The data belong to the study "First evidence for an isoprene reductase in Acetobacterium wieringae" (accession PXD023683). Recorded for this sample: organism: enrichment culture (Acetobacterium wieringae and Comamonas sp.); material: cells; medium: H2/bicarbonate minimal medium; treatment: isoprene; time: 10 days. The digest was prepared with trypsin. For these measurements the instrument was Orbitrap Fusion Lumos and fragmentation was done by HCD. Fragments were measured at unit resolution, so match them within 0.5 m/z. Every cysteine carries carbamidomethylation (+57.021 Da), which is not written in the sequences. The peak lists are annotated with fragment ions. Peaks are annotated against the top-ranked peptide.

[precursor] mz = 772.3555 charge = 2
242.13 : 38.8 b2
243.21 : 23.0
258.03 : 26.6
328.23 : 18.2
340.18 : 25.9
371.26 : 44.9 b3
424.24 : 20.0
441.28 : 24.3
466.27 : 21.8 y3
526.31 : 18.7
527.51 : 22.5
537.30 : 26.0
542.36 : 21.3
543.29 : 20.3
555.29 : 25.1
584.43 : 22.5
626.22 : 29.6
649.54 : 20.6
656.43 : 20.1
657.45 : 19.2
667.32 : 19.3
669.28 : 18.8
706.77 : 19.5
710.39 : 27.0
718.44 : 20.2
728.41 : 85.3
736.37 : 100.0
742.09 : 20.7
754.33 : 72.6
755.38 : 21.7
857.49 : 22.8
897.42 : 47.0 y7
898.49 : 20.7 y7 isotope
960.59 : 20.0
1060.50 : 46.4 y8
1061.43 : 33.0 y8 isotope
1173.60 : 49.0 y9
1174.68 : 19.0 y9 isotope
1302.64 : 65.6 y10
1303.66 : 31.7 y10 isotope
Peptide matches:
* IQELYNDSDYQR	90%
Modified residues: none
Formula: C66H98N18O25
Theoretical neutral mass: 1542.6951 Da
Precursor error: +0.9 ppm
Share of listed intensity explained: 33%
Precursor neutral mass: 1542.696 Da
Residues whose order the peaks leave open: I1-Q2, N6-D9, Y10-R12